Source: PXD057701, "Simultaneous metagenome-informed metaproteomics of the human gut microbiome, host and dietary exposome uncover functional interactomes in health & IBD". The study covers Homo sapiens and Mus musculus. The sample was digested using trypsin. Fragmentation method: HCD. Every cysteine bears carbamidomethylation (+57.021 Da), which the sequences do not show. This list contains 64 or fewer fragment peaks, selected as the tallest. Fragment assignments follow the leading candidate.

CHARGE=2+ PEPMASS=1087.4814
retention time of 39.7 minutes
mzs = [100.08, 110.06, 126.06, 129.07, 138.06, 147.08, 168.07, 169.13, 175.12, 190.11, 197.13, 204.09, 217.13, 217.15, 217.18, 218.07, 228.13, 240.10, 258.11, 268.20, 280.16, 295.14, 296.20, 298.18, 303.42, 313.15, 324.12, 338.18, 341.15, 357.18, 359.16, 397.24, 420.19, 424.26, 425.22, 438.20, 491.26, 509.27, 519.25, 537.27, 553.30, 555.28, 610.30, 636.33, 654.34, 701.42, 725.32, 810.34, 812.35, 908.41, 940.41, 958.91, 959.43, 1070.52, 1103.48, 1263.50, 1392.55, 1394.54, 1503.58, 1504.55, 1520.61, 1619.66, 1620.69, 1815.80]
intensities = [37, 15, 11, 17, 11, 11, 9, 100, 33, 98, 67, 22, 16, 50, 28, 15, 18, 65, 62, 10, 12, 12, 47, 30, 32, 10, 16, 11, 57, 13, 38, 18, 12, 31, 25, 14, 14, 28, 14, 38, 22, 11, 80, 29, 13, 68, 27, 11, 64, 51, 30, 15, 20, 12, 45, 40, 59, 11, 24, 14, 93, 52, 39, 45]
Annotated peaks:
175.12 → y1
338.18 → y2
425.22 → y3
610.30 → y5
725.32 → y6
812.35 → y7
940.41 → y8
1103.48 → y9
1263.50 → y10
1392.55 → y11
1520.61 → y12
1619.66 → y13
810.34 → y13++
1815.80 → y15
908.41 → y15++
958.91 → y16++
258.11 → b2
359.16 → b3
555.28 → b5
654.34 → b6
1503.58 → y12-NH3
240.10 → b2-H2O
341.15 → b3-H2O
438.20 → b4-H2O
537.27 → b5-H2O
636.33 → b6-H2O
169.13 → internal PV-CO
197.13 → internal PV
228.13 → internal VQ
280.16 → internal TPV-H2O
296.20 → internal PVV
298.18 → internal TPV
357.18 → internal VQE
397.24 → internal TPVV
424.26 → internal PVVQ
553.30 → internal PVVQE
Possible sequences:
1) EQTPVVQECYQSDGQSYR: 99%
Modifications: only the fixed ones
Mass error: +4.6 ppm
Matched intensity: 68%
Species: Mus musculus